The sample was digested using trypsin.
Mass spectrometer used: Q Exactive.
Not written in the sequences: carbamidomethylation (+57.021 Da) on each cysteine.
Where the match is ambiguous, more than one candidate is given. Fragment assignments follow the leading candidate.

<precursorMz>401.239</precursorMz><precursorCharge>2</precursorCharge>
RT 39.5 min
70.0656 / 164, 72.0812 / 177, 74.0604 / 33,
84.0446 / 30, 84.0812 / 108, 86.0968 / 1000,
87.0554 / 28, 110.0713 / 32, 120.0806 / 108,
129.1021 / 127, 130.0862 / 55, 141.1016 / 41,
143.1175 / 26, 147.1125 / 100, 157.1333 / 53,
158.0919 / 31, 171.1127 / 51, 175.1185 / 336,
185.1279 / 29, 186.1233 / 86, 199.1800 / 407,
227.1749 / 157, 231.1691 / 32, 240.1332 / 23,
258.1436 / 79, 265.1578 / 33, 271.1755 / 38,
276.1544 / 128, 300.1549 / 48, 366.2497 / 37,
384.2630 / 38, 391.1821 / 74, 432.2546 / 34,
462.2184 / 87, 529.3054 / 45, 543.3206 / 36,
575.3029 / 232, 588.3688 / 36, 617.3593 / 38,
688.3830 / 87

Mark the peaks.
y1 +K: 147.11
y2 +E: 276.15
y3 +D: 391.18
y4 +A: 462.22
y5 +L: 575.30
y6 +L: 688.38
b2 +LL: 227.17
y1-H2O: 129.10
y1-NH3: 130.09
y2-H2O: 258.14
a2: 199.18
int(LA-CO): 157.13
int(LA): 185.13
int(LAD): 300.15
E-H2O immonium: 84.04
K-NH3 immonium: 84.08
L/I immonium: 86.10

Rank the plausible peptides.
LLLADEK (prob. 99%)